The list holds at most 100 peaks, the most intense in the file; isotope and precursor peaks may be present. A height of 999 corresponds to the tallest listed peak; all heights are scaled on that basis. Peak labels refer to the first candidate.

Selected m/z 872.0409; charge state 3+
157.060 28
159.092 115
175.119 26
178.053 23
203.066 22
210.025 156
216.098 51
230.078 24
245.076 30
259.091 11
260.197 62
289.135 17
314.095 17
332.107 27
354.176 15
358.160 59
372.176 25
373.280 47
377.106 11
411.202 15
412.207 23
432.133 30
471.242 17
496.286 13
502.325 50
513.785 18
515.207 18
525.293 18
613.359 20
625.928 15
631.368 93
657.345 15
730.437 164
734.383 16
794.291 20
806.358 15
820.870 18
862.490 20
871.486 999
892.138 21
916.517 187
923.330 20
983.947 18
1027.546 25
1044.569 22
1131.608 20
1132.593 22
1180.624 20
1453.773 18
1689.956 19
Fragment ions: 260.197 [y2 +LK] | 373.280 [y3 +L] | 502.325 [y4 +E] | 631.368 [y5 +E] | 730.437 [y6 +V] | 916.517 [y7 +W] | 1044.569 [y8 +Q] | 1131.608 [y9 +S] | 203.066 [b2 +SD] | 432.133 [b4 +ND] | 613.359 [y5-H2O] | 1027.546 [y8-NH3] | 513.785 [y8-H2O++] | 216.098 [internal SQ] | 230.078 [internal DN] | 245.076 [internal DE] | 259.091 [internal EE] | 289.135 [internal C(cam)K] | 332.107 [internal DES] | 358.160 [internal VEE] | 372.176 [internal EEL] | 159.092 [Imm-W]
Sequence: SDNDESC(cam)KSSEDESQWVEELLK
Est. probability: 0.99
Modifications: carbamidomethylation on C7
Monoisotopic mass: 2613.1024 Da
Error: -0.6 ppm
Explained intensity: 41%
Backbone bonds with an ion: 10 of 21
Measured neutral mass: 2613.101 Da
Order taken from the database: S1-D2, N3-D4, E5-E13, L21-K22

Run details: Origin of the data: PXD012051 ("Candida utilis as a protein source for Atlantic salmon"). The sample was taken from Salmo salar. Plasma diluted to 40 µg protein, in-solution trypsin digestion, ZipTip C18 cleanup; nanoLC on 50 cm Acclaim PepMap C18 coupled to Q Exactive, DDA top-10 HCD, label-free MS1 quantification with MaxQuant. The sample: material: blood plasma. Enzyme: trypsin. The mass spectrometer was Q Exactive.